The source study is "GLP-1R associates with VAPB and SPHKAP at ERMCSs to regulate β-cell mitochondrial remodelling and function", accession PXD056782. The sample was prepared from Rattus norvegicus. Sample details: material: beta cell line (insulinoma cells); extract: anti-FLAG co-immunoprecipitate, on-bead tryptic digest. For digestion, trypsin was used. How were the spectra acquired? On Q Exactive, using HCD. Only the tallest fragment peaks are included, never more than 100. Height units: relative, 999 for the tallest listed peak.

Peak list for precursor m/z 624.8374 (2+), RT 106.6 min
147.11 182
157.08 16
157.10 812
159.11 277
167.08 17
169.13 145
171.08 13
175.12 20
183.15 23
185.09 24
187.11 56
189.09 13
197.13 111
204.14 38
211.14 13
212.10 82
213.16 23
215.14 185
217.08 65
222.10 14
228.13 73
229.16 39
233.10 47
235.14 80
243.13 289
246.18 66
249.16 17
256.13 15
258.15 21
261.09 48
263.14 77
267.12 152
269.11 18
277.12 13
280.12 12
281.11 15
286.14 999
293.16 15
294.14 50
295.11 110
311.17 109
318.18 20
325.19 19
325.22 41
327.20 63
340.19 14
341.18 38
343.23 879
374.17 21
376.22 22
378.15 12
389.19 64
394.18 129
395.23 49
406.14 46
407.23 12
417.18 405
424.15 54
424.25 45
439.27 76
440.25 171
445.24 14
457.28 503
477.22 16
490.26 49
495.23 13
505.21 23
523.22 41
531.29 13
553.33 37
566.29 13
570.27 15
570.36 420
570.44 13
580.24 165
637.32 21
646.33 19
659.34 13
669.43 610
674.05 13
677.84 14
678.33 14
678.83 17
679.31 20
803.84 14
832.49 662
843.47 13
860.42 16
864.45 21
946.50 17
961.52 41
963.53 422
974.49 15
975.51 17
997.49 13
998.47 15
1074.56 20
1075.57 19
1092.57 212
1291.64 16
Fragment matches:
147.11 y_1 +K
246.18 y_2 +V
343.23 y_3 +P
457.28 y_4 +N
570.36 y_5 +L
669.43 y_6 +V
832.49 y_7 +Y
963.53 y_8 +M
1092.57 y_9 +E
157.10 b_1 +(+43.01)-L
286.14 b_2 +E
417.18 b_3 +M
580.24 b_4 +Y
679.31 b_5 +V
229.16 y_2-NH3
325.22 y_3-H2O
439.27 y_4-H2O
440.25 y_4-NH3
553.33 y_5-NH3
946.50 y_8-NH3
1074.56 y_9-H2O
258.15 a_2
389.19 a_3
169.13 internal-PV-CO
197.13 internal-PV
212.10 internal-NP
213.16 internal-VL
228.13 internal-LN
233.10 internal-EM-CO
235.14 internal-YV-CO
261.09 internal-EM
263.14 internal-YV
267.12 internal-MY-CO
295.11 internal-MY
311.17 internal-NPV
325.19 internal-LNP
327.20 internal-VLN
376.22 internal-YVL
394.18 internal-MYV
406.14 internal-EMY-H2O
424.15 internal-EMY
424.25 internal-VLNP
490.26 internal-YVLN
523.22 internal-EMYV
Match: (+43.01)-LEMYVLNPVK (confidence 90%)
Mods: carbamylation on the N-terminus
Error: +1.5 ppm
Share of listed intensity explained: 82%
Cleavages seen: 9 of 9
Taxon: Rattus norvegicus
Stretches of unproven order: none